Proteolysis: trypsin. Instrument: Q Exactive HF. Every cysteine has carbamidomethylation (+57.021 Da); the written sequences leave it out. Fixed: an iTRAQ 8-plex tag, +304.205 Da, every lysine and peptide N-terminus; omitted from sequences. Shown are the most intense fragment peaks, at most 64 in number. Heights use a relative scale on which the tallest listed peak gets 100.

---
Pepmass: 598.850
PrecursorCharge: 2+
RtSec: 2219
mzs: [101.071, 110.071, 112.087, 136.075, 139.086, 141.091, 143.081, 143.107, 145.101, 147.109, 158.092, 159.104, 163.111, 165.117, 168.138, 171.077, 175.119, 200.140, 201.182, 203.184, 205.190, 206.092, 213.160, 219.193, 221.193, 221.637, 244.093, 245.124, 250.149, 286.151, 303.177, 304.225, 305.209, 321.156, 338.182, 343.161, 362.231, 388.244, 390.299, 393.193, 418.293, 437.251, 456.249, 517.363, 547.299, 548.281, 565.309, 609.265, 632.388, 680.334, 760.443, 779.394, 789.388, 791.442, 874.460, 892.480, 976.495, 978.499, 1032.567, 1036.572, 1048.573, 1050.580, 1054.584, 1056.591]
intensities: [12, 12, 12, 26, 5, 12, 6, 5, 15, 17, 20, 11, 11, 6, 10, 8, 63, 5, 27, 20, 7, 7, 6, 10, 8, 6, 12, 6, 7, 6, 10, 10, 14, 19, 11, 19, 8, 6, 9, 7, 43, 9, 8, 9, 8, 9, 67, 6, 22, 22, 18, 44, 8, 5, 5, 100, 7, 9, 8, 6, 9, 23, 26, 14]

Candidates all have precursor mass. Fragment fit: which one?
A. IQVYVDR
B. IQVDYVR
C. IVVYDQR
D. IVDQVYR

D fits best. Matched b and y ions stand at 3 for A, 5 for B, 6 for C and 10 for D.

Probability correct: 99%
Ion assignments:
m/z 101.071: immonium Q
m/z 112.087: immonium R-NH3
m/z 136.075: immonium Y
m/z 158.092: y1-NH3
m/z 175.119: y1
m/z 244.093: internal-DQ
m/z 305.209: whole tag
m/z 321.156: y2-NH3
m/z 338.182: y2
m/z 343.161: internal-VDQ
m/z 390.299: a1
m/z 418.293: b1
m/z 437.251: y3
m/z 517.363: b2
m/z 547.299: y4-H2O
m/z 548.281: y4-NH3
m/z 565.309: y4
m/z 632.388: b3
m/z 680.334: y5
m/z 760.443: b4
m/z 779.394: y6